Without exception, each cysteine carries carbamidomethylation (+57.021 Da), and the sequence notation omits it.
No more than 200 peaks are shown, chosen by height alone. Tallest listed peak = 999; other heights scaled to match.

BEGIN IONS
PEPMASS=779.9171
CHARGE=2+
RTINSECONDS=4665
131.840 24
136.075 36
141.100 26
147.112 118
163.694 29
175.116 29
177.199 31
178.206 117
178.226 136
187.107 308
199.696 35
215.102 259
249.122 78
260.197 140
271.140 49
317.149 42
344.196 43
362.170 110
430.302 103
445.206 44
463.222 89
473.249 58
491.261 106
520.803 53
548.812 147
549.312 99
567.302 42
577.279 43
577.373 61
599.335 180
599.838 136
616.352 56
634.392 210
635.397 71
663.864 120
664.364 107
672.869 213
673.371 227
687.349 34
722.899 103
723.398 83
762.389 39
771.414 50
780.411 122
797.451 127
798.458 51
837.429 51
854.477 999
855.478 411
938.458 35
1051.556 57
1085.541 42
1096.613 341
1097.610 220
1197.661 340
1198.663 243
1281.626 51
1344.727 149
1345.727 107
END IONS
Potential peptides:
1) DVFTK[+114.0429]GYGFGLIK (99%)
Calculated mass: 1557.8191 Da; Explained intensity: 82%; Backbone bonds with an ion: 10 of 12; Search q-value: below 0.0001; Source protein: Non-selective voltage-gated ion channel VDAC1 (VDAC1, P21796); Residues: 16-28; Protein's organism: Homo sapiens; Precursor neutral mass: 1557.820 Da; Residues the ladder does not order: D1-V2, G10-L11
Ions assigned:
* 854.477 = y8+
* 855.478 = y8+ iso1
* 1096.613 = y9+
* 1197.661 = y10+
* 187.107 = a2+
* 215.102 = b2+
* 1198.663 = y10+ iso1
* 673.371 = y11++ iso1
* 1097.610 = y9+ iso1
* 672.869 = y11++
* 634.392 = y6+
* 599.335 = y10++
* 1344.727 = y11+
* 548.812 = y9++
* 260.197 = y2+
* 599.838 = y10++ iso1
* 797.451 = y7+
* 663.864 = y11-H2O++
* 147.112 = y1+
* 362.170 = b3+
* 664.364 = y11-H2O++ iso1
* 1345.727 = y11+ iso1
* 491.261 = FTK[+114.0429] internal
* 430.302 = y4+
* 549.312 = y9++ iso1
* 463.222 = b4+
* 249.122 = FT internal
* 635.397 = y6+ iso1
* 577.373 = y5+
* 473.249 = FTK[+114.0429]-H2O internal
* 798.458 = y7+ iso1
* 1281.626 = b11-H2O+
* 445.206 = b4-H2O+
* 136.075 = Imm-Y
* 687.349 = b5-H2O+

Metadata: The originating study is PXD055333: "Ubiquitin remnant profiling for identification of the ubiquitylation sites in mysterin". Biological source: Homo sapiens. The sample: strain: HEK293T; material: cells; genotype: mysterin wild type overexpression; extract: K-ε-GG ubiquitin remnant peptide enrichment. Proteolysis was carried out with trypsin. Acquisition: HCD on Orbitrap Fusion Lumos.